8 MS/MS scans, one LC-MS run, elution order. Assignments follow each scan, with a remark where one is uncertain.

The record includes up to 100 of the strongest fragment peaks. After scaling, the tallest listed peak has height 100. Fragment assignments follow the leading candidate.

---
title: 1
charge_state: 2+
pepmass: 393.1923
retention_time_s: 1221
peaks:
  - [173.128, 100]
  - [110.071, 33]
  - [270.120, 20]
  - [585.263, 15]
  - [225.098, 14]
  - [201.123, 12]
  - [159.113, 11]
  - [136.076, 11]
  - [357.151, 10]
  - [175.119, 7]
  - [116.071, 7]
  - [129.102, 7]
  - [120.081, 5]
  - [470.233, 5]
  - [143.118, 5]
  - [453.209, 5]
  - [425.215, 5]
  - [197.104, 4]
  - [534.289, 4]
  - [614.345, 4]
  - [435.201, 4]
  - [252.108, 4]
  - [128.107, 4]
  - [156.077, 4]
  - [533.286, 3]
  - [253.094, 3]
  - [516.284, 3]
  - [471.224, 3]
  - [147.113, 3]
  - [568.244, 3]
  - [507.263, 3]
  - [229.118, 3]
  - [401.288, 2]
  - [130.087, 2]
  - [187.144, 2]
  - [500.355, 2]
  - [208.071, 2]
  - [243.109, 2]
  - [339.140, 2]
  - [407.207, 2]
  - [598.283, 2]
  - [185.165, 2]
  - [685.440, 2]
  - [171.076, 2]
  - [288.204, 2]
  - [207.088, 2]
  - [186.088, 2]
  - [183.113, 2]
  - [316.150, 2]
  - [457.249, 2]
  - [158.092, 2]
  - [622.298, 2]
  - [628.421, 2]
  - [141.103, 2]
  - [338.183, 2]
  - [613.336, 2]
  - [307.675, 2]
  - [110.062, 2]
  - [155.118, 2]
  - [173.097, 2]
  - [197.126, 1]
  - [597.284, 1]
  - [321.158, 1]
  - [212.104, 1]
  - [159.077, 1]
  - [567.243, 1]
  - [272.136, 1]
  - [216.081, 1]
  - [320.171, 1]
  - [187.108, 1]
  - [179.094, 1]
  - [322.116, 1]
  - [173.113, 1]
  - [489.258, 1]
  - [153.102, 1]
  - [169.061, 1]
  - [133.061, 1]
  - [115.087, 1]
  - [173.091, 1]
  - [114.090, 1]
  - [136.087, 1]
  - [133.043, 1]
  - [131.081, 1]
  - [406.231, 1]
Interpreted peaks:
m/z 133.061: y1 +N
m/z 270.120: y2 +H
m/z 357.151: y3 +S
m/z 470.233: y4 +L
m/z 585.263: y5 +D
m/z 201.123: b2 +SL
m/z 316.150: b3 +D
m/z 252.108: y2-H2O
m/z 253.094: y2-NH3
m/z 339.140: y3-H2O
m/z 453.209: y4-NH3
m/z 183.113: b2-H2O
m/z 173.128: a2
m/z 197.104: SH-CO internal
m/z 207.088: SH-H2O internal
m/z 225.098: SH internal
m/z 229.118: LD internal
m/z 320.171: LSH-H2O internal
m/z 338.183: LSH internal
m/z 110.071: imm H
Putative peptide: SLDLSHN
How sure: confident, 98%

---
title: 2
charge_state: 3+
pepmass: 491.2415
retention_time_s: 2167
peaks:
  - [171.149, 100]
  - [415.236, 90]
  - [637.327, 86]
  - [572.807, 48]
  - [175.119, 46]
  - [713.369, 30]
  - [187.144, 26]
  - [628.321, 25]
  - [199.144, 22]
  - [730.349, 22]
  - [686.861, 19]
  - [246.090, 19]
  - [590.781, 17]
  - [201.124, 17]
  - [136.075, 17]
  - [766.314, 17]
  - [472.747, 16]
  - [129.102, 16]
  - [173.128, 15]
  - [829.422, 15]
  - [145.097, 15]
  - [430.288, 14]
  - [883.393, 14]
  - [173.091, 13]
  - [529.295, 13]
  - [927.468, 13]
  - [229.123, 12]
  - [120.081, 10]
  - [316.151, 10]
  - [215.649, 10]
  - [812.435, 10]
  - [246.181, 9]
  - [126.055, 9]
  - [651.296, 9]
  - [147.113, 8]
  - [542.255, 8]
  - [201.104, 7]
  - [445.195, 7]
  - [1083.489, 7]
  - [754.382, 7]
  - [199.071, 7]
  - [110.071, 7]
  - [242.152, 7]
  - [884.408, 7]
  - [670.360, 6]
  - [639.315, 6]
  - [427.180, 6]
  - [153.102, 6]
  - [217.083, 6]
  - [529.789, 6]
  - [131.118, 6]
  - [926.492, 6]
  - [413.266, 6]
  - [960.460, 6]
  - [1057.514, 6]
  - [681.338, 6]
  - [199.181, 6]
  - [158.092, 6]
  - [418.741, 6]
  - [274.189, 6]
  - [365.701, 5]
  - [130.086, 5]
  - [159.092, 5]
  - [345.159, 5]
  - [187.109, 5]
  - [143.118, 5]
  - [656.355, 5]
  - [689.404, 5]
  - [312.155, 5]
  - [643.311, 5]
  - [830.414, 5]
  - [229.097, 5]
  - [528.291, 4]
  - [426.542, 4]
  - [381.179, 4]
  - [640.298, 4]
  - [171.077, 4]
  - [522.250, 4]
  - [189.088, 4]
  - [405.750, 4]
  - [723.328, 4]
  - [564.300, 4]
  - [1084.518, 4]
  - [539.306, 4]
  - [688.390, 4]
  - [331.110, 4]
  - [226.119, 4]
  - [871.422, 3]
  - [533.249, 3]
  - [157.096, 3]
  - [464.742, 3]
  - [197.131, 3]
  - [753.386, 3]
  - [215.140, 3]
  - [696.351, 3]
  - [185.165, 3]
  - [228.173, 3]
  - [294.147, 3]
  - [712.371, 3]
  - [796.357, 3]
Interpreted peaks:
m/z 175.119: y1 +R
m/z 274.189: y2 +V
m/z 539.306: y4 +HQ
m/z 871.422: y7 +ATC[Carbamidomethyl]
m/z 1083.489: y9 +PD
m/z 542.255: y9 2+
m/z 590.781: y10 2+ +P
m/z 639.315: y11 2+ +P
m/z 426.542: y11 3+
m/z 158.092: y1-NH3
m/z 533.249: y9-H2O 2+
m/z 640.298: b12-H2O 2+
m/z 110.071: imm H
Putative peptide: PPPPPDATC[Carbamidomethyl]HQVR
How sure: likely, 75%

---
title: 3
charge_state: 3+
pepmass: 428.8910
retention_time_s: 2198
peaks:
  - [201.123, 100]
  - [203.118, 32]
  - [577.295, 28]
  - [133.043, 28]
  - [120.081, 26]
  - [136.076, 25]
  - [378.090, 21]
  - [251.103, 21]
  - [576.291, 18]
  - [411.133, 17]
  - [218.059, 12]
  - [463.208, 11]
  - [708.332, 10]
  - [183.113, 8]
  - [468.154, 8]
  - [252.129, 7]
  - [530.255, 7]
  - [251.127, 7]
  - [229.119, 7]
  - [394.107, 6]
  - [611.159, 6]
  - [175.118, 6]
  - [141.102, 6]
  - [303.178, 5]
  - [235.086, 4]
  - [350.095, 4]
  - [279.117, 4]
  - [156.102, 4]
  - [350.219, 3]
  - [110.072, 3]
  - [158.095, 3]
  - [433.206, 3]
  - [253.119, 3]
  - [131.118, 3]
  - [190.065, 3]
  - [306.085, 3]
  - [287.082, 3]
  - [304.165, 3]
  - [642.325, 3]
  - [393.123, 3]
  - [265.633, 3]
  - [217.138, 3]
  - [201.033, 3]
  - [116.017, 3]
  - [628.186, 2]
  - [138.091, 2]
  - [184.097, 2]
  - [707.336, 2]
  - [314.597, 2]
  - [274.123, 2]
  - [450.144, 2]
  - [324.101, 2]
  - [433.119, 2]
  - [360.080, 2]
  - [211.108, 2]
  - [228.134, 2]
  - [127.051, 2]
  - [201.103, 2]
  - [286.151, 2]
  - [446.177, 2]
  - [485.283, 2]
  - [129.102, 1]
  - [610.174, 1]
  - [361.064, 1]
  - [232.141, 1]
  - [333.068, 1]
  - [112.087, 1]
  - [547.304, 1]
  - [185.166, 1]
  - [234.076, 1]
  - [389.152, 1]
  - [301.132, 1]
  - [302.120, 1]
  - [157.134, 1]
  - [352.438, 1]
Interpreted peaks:
m/z 175.118: y1 +R
m/z 304.165: y2 +E
m/z 433.206: y3 +E
m/z 530.255: y4 +P
m/z 265.633: y4 2+
m/z 350.219: b3 +VIH
m/z 642.325: b5 +YE
m/z 158.095: y1-NH3
m/z 286.151: y2-H2O
m/z 185.166: a2
m/z 110.072: imm H
m/z 112.087: imm R-NH3
m/z 136.076: imm Y
Putative peptide: VIHYEIPEER
How sure: likely, 80%

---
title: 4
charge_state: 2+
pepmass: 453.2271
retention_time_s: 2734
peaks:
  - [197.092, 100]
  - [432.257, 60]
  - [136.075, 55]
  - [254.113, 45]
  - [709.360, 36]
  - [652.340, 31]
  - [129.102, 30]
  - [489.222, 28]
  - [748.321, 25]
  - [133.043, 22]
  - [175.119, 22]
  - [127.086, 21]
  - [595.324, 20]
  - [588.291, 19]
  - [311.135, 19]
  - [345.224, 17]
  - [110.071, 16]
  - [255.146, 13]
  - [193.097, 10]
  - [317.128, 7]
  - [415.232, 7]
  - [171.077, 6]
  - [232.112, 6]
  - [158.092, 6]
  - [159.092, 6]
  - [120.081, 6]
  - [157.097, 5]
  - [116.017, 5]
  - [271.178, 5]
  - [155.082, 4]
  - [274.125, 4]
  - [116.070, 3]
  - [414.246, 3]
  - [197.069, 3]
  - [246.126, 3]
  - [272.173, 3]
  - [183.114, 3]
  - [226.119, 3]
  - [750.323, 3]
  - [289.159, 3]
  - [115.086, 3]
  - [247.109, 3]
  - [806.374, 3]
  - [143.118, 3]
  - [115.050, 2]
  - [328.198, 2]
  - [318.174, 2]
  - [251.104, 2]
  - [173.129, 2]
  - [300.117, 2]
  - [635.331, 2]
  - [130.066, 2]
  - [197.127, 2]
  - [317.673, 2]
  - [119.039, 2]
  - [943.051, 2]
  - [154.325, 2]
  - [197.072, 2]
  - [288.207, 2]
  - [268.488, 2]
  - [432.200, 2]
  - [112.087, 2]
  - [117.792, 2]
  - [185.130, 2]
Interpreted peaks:
m/z 175.119: y1 +R
m/z 345.224: y3 +GL
m/z 432.257: y4 +S
m/z 595.324: y5 +Y
m/z 652.340: y6 +G
m/z 709.360: y7 +G
m/z 806.374: y8 +N[Ammonia-loss]
m/z 197.092: b2 +VN[Ammonia-loss]
m/z 254.113: b3 +G
m/z 311.135: b4 +G
m/z 158.092: y1-NH3
m/z 271.178: y2-NH3
m/z 328.198: y3-NH3
m/z 414.246: y4-H2O
m/z 415.232: y4-NH3
m/z 289.159: y5-H2O 2+
m/z 226.119: a3
m/z 115.050: GG internal
m/z 251.104: YS internal
m/z 112.087: imm R-NH3
m/z 136.075: imm Y
Putative peptide: VN[Ammonia-loss]GGYSGLR
How sure: likely, 70%

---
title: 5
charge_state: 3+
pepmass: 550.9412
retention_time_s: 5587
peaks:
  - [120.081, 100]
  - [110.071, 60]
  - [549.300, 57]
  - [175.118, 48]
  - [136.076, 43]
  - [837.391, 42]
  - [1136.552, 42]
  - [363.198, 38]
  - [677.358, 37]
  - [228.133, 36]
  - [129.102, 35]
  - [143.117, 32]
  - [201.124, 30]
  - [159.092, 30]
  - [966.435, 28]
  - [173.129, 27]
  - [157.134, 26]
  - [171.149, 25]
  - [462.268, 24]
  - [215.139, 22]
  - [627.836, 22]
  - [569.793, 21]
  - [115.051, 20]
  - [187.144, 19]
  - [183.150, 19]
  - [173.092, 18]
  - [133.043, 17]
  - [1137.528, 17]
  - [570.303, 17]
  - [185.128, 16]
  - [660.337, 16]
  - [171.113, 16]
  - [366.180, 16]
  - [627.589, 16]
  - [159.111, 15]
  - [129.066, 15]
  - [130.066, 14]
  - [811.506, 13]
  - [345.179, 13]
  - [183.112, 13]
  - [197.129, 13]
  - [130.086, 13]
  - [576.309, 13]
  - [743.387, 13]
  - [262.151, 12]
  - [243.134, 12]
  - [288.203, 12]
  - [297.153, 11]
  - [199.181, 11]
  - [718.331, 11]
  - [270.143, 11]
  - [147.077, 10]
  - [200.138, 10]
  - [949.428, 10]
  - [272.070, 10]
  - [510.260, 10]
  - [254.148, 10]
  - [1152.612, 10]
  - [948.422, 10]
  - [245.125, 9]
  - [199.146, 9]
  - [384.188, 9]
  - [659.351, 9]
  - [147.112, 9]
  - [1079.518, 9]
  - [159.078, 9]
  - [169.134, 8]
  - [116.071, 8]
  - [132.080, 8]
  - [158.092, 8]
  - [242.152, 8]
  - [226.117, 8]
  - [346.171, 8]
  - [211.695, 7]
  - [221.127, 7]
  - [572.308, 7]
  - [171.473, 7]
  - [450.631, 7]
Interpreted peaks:
m/z 175.118: y1 +R
m/z 262.151: y2 +S
m/z 363.198: y3 +T
m/z 462.268: y4 +V
m/z 549.300: y5 +S
m/z 677.358: y6 +Q
m/z 837.391: y7 +C[Carbamidomethyl]
m/z 966.435: y8 +E
m/z 1079.518: y9 +L
m/z 1136.552: y10 +G
m/z 115.051: b1 +[Carbamyl]-A
m/z 228.133: b2 +I
m/z 572.308: b6
m/z 158.092: y1-NH3
m/z 245.125: y2-NH3
m/z 346.171: y3-NH3
m/z 659.351: y6-H2O
m/z 660.337: y6-NH3
m/z 948.422: y8-H2O
m/z 297.153: b3-H2O
m/z 384.188: b4-H2O
m/z 200.138: a2
m/z 345.179: SSIG internal
m/z 133.043: imm C(cam)
m/z 949.428: y8-H2O isotope
Putative peptide: [Carbamyl]-AISSIGLEC[Carbamidomethyl]QSVTSR
How sure: likely, 80%

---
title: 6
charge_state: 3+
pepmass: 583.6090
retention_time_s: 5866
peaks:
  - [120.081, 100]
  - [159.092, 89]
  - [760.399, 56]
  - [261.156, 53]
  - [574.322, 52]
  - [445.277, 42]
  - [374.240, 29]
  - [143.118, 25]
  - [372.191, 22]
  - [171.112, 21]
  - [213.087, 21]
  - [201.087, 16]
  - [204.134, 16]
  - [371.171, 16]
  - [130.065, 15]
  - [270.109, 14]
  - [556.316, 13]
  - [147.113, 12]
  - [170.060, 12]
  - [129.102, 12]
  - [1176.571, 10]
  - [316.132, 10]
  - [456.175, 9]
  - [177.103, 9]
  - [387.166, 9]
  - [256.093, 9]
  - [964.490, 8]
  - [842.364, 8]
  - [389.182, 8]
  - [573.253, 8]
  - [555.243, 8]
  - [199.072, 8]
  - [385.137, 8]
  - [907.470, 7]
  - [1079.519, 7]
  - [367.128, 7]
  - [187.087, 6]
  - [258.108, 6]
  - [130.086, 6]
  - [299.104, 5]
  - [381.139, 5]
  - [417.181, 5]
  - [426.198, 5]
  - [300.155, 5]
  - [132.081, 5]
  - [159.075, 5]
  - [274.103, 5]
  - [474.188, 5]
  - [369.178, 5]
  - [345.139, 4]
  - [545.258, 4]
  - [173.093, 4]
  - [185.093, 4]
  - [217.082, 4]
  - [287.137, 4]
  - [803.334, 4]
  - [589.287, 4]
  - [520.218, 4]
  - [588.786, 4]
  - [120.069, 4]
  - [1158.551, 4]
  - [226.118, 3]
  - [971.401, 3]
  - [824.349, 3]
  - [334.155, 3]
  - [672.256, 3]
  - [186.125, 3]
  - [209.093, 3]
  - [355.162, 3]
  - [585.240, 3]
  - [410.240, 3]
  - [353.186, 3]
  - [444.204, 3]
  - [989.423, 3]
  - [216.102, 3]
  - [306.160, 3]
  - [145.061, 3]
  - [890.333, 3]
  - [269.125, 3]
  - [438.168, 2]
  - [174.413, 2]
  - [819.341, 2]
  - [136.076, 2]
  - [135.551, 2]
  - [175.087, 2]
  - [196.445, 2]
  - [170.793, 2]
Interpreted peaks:
m/z 147.113: y1 +K
m/z 204.134: y2 +G
m/z 261.156: y3 +G
m/z 374.240: y4 +L
m/z 445.277: y5 +A
m/z 574.322: y6 +E
m/z 760.399: y7 +W
m/z 907.470: y8 +F
m/z 964.490: y9 +G
m/z 1079.519: y10 +D
m/z 1176.571: y11 +P
m/z 588.786: y11 2+
m/z 171.112: b2 +VA
m/z 300.155: b3 +E
m/z 573.253: b6 +GSE
m/z 989.423: b10
m/z 129.102: y1-H2O
m/z 130.086: y1-NH3
m/z 186.125: y2-H2O
m/z 372.191: y7-NH3 2+
m/z 1158.551: y11-H2O
m/z 426.198: b5-H2O
m/z 555.243: b6-H2O
m/z 824.349: b9-H2O
m/z 143.118: a2
m/z 545.258: a6
m/z 145.061: GS internal
m/z 173.093: AE-CO internal
m/z 185.093: PD-CO internal
m/z 199.072: SE-H2O internal
m/z 201.087: AE internal
m/z 213.087: PD internal
m/z 217.082: SE internal
m/z 256.093: EGS-H2O internal
m/z 258.108: AEG internal
m/z 270.109: PDG internal
m/z 274.103: EGS internal
m/z 306.160: FW-CO internal
m/z 316.132: WE internal
m/z 334.155: FW internal
m/z 345.139: AEGS internal
m/z 387.166: WEA internal
m/z 417.181: PDGF internal
m/z 520.218: GFWE internal
m/z 120.081: imm F
m/z 159.092: imm W
m/z 589.287: y11 2+ isotope
Putative peptide: VAEGSEPDGFWEALGGK
How sure: confident, 99%

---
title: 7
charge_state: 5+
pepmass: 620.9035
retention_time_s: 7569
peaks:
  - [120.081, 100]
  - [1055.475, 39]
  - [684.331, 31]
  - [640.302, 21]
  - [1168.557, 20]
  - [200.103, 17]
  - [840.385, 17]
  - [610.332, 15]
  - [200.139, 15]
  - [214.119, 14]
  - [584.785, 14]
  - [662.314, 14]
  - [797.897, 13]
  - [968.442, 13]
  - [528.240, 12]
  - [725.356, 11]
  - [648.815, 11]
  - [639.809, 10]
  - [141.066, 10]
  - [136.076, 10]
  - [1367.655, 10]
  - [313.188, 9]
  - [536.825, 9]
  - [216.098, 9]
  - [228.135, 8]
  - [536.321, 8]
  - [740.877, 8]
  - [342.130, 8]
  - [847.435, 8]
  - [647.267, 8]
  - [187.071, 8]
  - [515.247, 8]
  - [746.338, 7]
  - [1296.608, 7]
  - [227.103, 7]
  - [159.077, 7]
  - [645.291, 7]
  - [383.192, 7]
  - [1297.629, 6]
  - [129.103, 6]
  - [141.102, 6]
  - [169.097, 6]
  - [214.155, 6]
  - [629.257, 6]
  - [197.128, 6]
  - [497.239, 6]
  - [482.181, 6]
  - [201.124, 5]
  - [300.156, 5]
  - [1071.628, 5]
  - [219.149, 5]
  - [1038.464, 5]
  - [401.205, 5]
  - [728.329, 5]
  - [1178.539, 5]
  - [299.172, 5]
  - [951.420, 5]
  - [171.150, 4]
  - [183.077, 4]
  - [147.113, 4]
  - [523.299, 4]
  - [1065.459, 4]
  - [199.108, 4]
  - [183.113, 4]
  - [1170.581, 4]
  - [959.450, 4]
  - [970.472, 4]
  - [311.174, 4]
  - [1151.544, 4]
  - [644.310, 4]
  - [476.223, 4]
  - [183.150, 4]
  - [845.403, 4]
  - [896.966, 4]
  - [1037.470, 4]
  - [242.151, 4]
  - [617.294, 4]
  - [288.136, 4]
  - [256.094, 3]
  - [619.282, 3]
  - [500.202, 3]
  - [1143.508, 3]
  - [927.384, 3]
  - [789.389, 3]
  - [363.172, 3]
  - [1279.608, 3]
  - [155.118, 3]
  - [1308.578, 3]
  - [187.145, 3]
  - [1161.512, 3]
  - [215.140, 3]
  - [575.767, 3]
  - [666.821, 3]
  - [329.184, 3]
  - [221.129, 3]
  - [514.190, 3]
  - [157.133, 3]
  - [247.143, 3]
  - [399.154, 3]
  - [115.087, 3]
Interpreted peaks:
m/z 147.113: y1 +K
m/z 523.299: y4 +GRY
m/z 610.332: y5 +S
m/z 725.356: y6 +D
m/z 840.385: y7 +D
m/z 968.442: y8 +Q
m/z 1055.475: y9 +S
m/z 528.240: y9 2+
m/z 1168.557: y10 +L
m/z 584.785: y10 2+
m/z 1296.608: y11 +Q
m/z 648.815: y11 2+
m/z 1367.655: y12 +A
m/z 684.331: y12 2+
m/z 740.877: y13 2+ +I
m/z 797.897: y14 2+ +N
m/z 847.435: y15 2+ +V
m/z 896.966: y16 2+ +V
m/z 187.071: b2 +AN[Deamidated]
m/z 300.156: b3 +L
m/z 401.205: b4 +T
m/z 515.247: b5 +N
m/z 662.314: b6 +F
m/z 1161.512: b11
m/z 1308.578: b12 +F
m/z 129.103: y1-H2O
m/z 951.420: y8-NH3
m/z 1037.470: y9-H2O
m/z 1038.464: y9-NH3
m/z 1151.544: y10-NH3
m/z 1279.608: y11-NH3
m/z 639.809: y11-H2O 2+
m/z 640.302: y11-NH3 2+
m/z 789.389: y14-NH3 2+
m/z 383.192: b4-H2O
m/z 497.239: b5-H2O
m/z 644.310: b6-H2O
m/z 645.291: b6-NH3
m/z 1143.508: b11-H2O
m/z 159.077: a2
m/z 617.294: precursor-H2O 5+
m/z 183.113: LS-H2O internal
m/z 187.145: LT-CO internal
m/z 197.128: LT-H2O internal
m/z 199.108: PE-CO internal
m/z 200.103: AQ internal
m/z 200.139: NI-CO internal
m/z 201.124: LS internal
m/z 214.119: VN internal
m/z 214.155: QL-CO internal
m/z 215.140: LT internal
m/z 216.098: TN internal
m/z 219.149: FV-CO internal
m/z 227.103: PE internal
m/z 228.135: NI internal
m/z 242.151: QL internal
m/z 247.143: FV internal
m/z 299.172: NIA internal
m/z 311.174: LTN-H2O internal
m/z 313.188: VVN internal
m/z 329.184: LTN internal
m/z 342.130: PEN[Deamidated] internal
m/z 399.154: PEN[Deamidated]G internal
m/z 500.202: PEN[Deamidated]GT internal
m/z 647.267: PEN[Deamidated]GTF internal
m/z 120.081: imm F
m/z 136.076: imm Y
Putative peptide: AN[Deamidated]LTNFPEN[Deamidated]GTFVVNIAQLSQDDSGRYK
How sure: confident, 98%

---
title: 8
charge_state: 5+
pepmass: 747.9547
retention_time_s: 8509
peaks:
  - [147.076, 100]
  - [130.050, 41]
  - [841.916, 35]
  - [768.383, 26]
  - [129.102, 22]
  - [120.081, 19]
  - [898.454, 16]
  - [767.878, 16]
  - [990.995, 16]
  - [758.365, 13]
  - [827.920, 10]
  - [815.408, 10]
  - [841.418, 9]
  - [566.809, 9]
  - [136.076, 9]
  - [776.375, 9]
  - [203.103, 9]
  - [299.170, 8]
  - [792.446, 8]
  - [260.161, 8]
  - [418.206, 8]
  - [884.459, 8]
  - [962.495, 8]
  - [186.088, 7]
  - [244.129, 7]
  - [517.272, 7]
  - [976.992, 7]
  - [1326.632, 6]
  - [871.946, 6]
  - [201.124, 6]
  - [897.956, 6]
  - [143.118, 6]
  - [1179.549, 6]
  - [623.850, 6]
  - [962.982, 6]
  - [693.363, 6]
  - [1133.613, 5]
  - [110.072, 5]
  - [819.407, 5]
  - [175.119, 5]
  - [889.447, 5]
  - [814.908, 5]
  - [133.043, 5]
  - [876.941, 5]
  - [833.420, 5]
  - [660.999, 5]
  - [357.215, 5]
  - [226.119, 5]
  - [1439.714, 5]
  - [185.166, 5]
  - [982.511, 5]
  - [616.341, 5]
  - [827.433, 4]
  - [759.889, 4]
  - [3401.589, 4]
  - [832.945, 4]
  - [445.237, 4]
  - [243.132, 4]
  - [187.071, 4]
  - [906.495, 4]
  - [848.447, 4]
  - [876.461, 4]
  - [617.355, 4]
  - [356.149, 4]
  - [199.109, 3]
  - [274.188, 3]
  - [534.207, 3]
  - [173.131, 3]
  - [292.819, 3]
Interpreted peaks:
m/z 175.119: y1 +R
m/z 418.206: y4 +GGE
m/z 517.272: y5 +V
m/z 616.341: y6 +V
m/z 776.375: y7 +C[Carbamidomethyl]
m/z 889.447: y8 +L
m/z 445.237: y8 2+
m/z 841.418: y21 3+
m/z 1326.632: b12
m/z 758.365: y7-H2O
m/z 201.124: a2
m/z 110.072: imm H
m/z 120.081: imm F
m/z 133.043: imm C(cam)
m/z 136.076: imm Y
Putative peptide: LDGPFAVC[Carbamidomethyl]HDTLDPRPFLEQC[Carbamidomethyl]VYDLC[Carbamidomethyl]VVGGER as its M+1 isotope
How sure: probable, 90%

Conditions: Sample origin: Homo sapiens. Experimental condition: material: urine; method: Orbitrap Exploris 480, FAIMS 3 compensation voltages, 180 min gradient. Digestion protease: trypsin. The method of fragmentation was HCD.